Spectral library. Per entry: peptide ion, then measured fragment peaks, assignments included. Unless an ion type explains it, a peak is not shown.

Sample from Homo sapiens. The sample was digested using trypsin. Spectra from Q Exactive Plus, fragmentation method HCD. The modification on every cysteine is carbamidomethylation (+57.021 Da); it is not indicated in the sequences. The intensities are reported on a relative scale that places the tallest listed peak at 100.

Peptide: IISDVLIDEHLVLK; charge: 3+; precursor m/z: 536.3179
199.181: 100 (a2)
302.134: 56 (int(SDV))
129.102: 50 (y1-H2O)
853.480: 32 (y7)
966.562: 29 (y8)
227.175: 27 (b2)
147.113: 19 (y1)
495.219: 17 (int(IDEH))
415.219: 14 (int(ISDV))
1079.648: 14 (y9)
130.086: 12 (y1-NH3)
260.197: 12 (y2)
316.150: 9 (int(ISD))
382.136: 8 (int(DEH))
738.447: 8 (y6)
609.409: 7 (y5)
326.243: 7 (int(VLI))
479.260: 7 (int(EHLV))
110.072: 6 (Imm-H)
472.351: 5 (y4)
298.140: 5 (int(ISD-H2O))
359.265: 5 (y3)
342.203: 4 (int(LID))
540.327: 4 (y9^2)
328.188: 3 (int(DVL))
Estimated probability: 99%

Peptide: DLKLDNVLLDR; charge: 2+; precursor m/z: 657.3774
957.538: 100 (y8)
844.452: 79 (y7)
175.119: 44 (y1)
201.124: 42 (a2)
543.320: 39 (y9^2)
729.426: 37 (y6)
516.314: 21 (y4)
1085.627: 16 (y9)
470.298: 15 (b4)
242.187: 10 (int(LK))
615.385: 10 (y5)
403.230: 9 (y3)
452.289: 9 (b4-H2O)
357.214: 8 (b3)
599.859: 8 (y10^2)
229.118: 8 (b2)
290.145: 7 (y2)
339.205: 7 (b3-H2O)
534.807: 6 (y9-NH3^2)
585.327: 5 (b5)
442.230: 5 (int(LDNV))
158.093: 4 (y1-NH3)
648.371: 3 (prec-H2O^2)
911.517: 3 (b8)
827.423: 3 (y7-NH3)
386.203: 3 (y3-NH3)
Estimated probability: 99%

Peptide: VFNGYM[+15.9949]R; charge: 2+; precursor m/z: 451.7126
120.081: 100 (Imm-F)
592.284: 61 (y5-CH4SO)
175.119: 44 (y1)
219.149: 36 (a2)
656.281: 22 (y5)
739.352: 21 (y6-CH4SO)
136.076: 19 (Imm-Y)
478.240: 13 (y4-CH4SO)
158.092: 13 (y1-NH3)
542.238: 9 (y4)
803.349: 6 (y6)
112.087: 5 (Imm-R-NH3)
639.257: 5 (y5-NH3)
247.144: 5 (b2)
Estimated probability: 98%